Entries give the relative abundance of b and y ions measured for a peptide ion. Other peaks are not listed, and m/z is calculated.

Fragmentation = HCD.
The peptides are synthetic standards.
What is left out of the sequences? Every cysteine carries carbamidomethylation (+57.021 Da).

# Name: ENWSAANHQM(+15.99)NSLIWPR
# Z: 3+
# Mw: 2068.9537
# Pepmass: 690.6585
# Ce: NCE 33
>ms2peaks
175.119 : 48% = y1
244.093 : 53% = b2
272.172 : 82% = y2
430.172 : 9% = b3
458.251 : 100% = y3
571.335 : 71% = y4
649.327 : 55% = y10²⁺
684.419 : 38% = y5
706.349 : 12% = y11²⁺
741.867 : 25% = y12²⁺
771.451 : 12% = y6
777.386 : 50% = y13²⁺
820.902 : 76% = y14²⁺
885.494 : 38% = y7
913.941 : 32% = y15²⁺
1032.530 : 15% = y8
1160.588 : 13% = y9
END

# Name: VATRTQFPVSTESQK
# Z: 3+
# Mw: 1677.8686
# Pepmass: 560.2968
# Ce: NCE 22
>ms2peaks
147.113 : 1% = y1
171.113 : 12% = b2
296.650 : 1% = y5²⁺
329.188 : 10% = b6²⁺
340.167 : 4% = y6²⁺
362.203 : 2% = y3
402.722 : 32% = b7²⁺
428.262 : 2% = b4
438.227 : 100% = y8²⁺
451.248 : 39% = b8²⁺
491.246 : 3% = y4
500.782 : 19% = b9²⁺
511.761 : 12% = y9²⁺
529.309 : 1% = b5
544.298 : 4% = b10²⁺
592.294 : 10% = y5
657.368 : 27% = b6
679.326 : 71% = y6
754.889 : 54% = y13²⁺
778.394 : 22% = y7
790.407 : 25% = y14²⁺
804.436 : 69% = b7
875.447 : 69% = y8
1000.557 : 3% = b9
1022.515 : 3% = y9
END

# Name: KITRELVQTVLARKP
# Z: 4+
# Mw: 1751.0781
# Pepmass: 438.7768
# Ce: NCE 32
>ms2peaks
116.071 : 27% = y1
236.156 : 2% = y4²⁺
242.186 : 4% = b2
244.166 : 2% = y2
292.698 : 14% = y5²⁺
342.232 : 5% = y6²⁺
371.235 : 8% = b6²⁺
400.267 : 5% = y3
420.769 : 30% = b7²⁺
471.304 : 52% = y4
484.798 : 22% = b8²⁺
504.307 : 5% = y13³⁺
535.322 : 16% = b9²⁺
542.002 : 2% = y14³⁺
584.388 : 100% = y5
584.856 : 2% = b10²⁺
628.378 : 2% = b5
683.456 : 10% = y6
741.462 : 2% = b6
754.967 : 2% = b13²⁺
784.504 : 7% = y7
840.530 : 5% = b7
END

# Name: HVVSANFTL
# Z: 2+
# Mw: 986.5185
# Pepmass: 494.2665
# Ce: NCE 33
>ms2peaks
132.102 : 21% = y1
233.150 : 38% = y2
237.135 : 41% = b2
304.661 : 2% = b6²⁺
336.203 : 18% = b3
378.195 : 2% = b7²⁺
423.235 : 11% = b4
428.719 : 3% = b8²⁺
494.272 : 22% = b5
608.315 : 100% = b6
755.383 : 32% = b7
856.431 : 3% = b8
END

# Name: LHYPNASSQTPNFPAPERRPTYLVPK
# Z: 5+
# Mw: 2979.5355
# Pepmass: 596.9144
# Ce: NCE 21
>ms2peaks
147.113 : 3% = y1
244.166 : 6% = y2
251.150 : 6% = b2
313.158 : 5% = b5²⁺
348.677 : 7% = b6²⁺
392.193 : 10% = b7²⁺
414.214 : 7% = b3
435.709 : 3% = b8²⁺
499.738 : 5% = b9²⁺
508.628 : 4% = y13³⁺
550.262 : 17% = b10²⁺
625.309 : 9% = b5
628.016 : 100% = y16³⁺
661.699 : 54% = y17³⁺
696.346 : 19% = b6
704.385 : 25% = y18³⁺
733.395 : 47% = y19³⁺
762.406 : 10% = y20³⁺
783.378 : 9% = b7
1099.517 : 4% = b10
END

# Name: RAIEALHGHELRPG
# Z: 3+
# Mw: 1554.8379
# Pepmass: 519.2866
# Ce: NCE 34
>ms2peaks
173.092 : 34% = y2
329.193 : 10% = y3
354.693 : 35% = y6²⁺
383.204 : 36% = y7²⁺
396.230 : 27% = b7²⁺
424.741 : 24% = b8²⁺
442.277 : 42% = y4
451.733 : 50% = y8²⁺
470.272 : 20% = b4
493.270 : 13% = b9²⁺
541.309 : 31% = b5
543.794 : 15% = y10²⁺
557.791 : 18% = b10²⁺
571.320 : 41% = y5
654.393 : 100% = b6
700.376 : 7% = y13²⁺
708.379 : 42% = y6
765.400 : 89% = y7
791.452 : 21% = b7
848.474 : 17% = b8
902.459 : 15% = y8
END

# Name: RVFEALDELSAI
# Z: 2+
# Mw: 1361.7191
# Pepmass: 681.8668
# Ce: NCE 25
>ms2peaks
132.102 : 25% = y1
203.139 : 60% = y2
256.177 : 3% = b2
290.171 : 27% = y3
358.708 : 5% = b6²⁺
403.245 : 11% = b3
403.255 : 11% = y4
416.222 : 13% = b7²⁺
480.743 : 66% = b8²⁺
532.288 : 15% = b4
532.298 : 15% = y5
537.285 : 39% = b9²⁺
580.801 : 48% = b10²⁺
603.325 : 18% = b5
616.320 : 6% = b11²⁺
647.325 : 2% = y6
716.409 : 50% = b6
760.409 : 1% = y7
831.436 : 37% = b7
831.446 : 37% = y8
960.479 : 100% = b8
960.488 : 100% = y9
1073.563 : 58% = b9
1160.595 : 45% = b10
1231.632 : 27% = b11
END

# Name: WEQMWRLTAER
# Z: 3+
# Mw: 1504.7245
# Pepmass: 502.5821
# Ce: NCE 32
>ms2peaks
175.119 : 25% = y1
304.162 : 2% = y2
316.129 : 7% = b2
373.219 : 6% = y6²⁺
375.199 : 5% = y3
459.208 : 1% = b6²⁺
466.259 : 16% = y7²⁺
476.246 : 9% = y4
531.779 : 22% = y8²⁺
575.228 : 3% = b4
589.330 : 11% = y5
595.809 : 86% = y9²⁺
660.330 : 100% = y10²⁺
931.511 : 1% = y7
END

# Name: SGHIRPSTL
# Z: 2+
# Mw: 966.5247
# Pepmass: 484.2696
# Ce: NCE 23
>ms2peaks
132.102 : 3% = y1
145.061 : 1% = b2
233.150 : 4% = y2
282.120 : 27% = b3
320.182 : 1% = y3
324.682 : 1% = b6²⁺
368.198 : 2% = b7²⁺
395.204 : 10% = b4
412.243 : 100% = y7²⁺
417.234 : 16% = y4
418.722 : 23% = b8²⁺
440.754 : 12% = y8²⁺
551.305 : 20% = b5
573.336 : 24% = y5
648.358 : 1% = b6
686.420 : 31% = y6
735.390 : 2% = b7
823.478 : 2% = y7
836.437 : 3% = b8
END